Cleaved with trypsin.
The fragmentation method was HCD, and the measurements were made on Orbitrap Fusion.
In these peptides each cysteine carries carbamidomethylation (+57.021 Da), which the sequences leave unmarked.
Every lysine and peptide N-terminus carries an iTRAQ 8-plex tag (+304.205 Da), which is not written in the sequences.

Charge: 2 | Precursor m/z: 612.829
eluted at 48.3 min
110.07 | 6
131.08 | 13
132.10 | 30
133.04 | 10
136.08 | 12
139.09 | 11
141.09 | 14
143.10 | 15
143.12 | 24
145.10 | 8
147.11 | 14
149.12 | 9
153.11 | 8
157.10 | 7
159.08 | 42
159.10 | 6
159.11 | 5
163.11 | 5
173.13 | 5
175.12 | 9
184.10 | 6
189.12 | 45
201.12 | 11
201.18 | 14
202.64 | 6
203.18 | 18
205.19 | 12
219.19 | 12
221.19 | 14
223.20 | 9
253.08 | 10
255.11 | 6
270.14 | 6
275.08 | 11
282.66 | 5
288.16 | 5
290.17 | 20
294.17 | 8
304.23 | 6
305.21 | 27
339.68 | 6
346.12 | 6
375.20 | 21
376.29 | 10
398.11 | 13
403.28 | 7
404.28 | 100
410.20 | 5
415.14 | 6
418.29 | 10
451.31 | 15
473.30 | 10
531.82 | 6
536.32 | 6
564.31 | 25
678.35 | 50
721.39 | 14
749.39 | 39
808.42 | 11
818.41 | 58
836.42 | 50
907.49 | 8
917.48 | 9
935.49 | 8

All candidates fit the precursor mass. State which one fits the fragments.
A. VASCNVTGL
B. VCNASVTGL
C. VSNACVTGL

Option B: VCNASVTGL. Ion matches (b and y): 6 for A, 9 for B and 6 for C.

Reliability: 0.99
Matched peaks: 131.08 (int AS-CO), 132.10 (y1), 133.04 (imm. C(cam)), 159.08 (int AS), 173.13 (int VT-CO), 189.12 (y2), 201.12 (int VT), 270.14 (int SVT-H2O), 275.08 (int CN), 288.16 (int SVT), 290.17 (y3), 346.12 (int CNA), 376.29 (a1), 404.28 (b1), 536.32 (a2), 564.31 (b2), 678.35 (b3), 721.39 (a4), 749.39 (b4), 818.41 (b5-H2O), 836.42 (b5), 907.49 (a6), 917.48 (b6-H2O), 935.49 (b6)